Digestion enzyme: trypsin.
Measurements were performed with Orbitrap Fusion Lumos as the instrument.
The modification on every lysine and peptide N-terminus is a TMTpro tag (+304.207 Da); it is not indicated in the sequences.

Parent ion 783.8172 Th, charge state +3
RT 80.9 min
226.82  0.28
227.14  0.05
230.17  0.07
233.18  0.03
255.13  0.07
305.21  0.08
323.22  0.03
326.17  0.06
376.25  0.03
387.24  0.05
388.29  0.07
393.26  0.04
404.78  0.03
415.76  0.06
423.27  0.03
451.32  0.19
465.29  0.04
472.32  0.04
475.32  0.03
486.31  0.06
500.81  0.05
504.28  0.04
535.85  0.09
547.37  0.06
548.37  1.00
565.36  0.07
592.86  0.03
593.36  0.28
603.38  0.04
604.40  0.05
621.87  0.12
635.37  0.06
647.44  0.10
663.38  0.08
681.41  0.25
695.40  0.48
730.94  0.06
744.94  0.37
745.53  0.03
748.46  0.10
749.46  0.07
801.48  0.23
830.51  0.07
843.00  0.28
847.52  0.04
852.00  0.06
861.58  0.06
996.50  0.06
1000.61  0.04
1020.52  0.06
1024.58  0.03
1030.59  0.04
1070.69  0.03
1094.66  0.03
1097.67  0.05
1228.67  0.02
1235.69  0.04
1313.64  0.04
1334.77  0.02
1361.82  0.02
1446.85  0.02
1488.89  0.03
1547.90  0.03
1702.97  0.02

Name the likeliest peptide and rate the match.
AKYVDGFVLTVPK
Confidence: confident

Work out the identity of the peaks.
tag ion 305.21
b1 376.25
b2++ 404.78
y1 451.32
b3++ 486.31
b4++ 535.85
y2 548.37
b5++ 593.36
b6++ 621.87
y3 647.44
y10-NH3++ 681.41
b7++ 695.40
b8++ 744.94
b9++ 801.48
b10-H2O++ 843.00
b10++ 852.00
y5 861.58
b4 1070.69

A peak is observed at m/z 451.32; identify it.
The peak at m/z 451.32 is y1: the last residue (K), charge 1+.

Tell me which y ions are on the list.
y1, y2, y3 and y5.